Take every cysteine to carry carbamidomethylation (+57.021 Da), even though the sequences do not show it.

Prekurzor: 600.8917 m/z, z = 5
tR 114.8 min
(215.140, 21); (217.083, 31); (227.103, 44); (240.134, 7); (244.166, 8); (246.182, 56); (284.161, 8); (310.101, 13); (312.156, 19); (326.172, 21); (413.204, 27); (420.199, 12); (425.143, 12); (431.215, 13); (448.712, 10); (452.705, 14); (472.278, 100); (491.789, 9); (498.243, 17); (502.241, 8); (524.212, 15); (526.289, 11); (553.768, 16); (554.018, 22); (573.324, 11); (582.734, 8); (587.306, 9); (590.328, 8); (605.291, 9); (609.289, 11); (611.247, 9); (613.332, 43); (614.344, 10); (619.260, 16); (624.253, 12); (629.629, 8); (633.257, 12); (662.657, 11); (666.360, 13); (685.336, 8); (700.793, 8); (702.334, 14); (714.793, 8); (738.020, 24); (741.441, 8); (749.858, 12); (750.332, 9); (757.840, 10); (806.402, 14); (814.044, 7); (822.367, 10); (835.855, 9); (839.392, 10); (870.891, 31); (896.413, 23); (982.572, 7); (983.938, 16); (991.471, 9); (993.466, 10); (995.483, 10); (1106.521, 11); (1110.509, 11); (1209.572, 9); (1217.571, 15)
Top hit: SSQSIVHTNGNTYLEWYLQKPGQSPK + a potassium ion in place of a proton (+37.956 Da) (site open)
Reliability: 0.40
Neutral mass: 2999.422 Da
Marked peaks: y(2) 244.166, y(9)^2 491.789, y(10)^2 573.324, y(6) 613.332, y(11)^2 666.360, y(12)^2 749.858, y(13)^2 806.402, y(9) 982.572, y(16)^2 995.483

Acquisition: Cleavage enzyme: trypsin. Mass spectrometer: Q Exactive HF. Fragmentation method: HCD.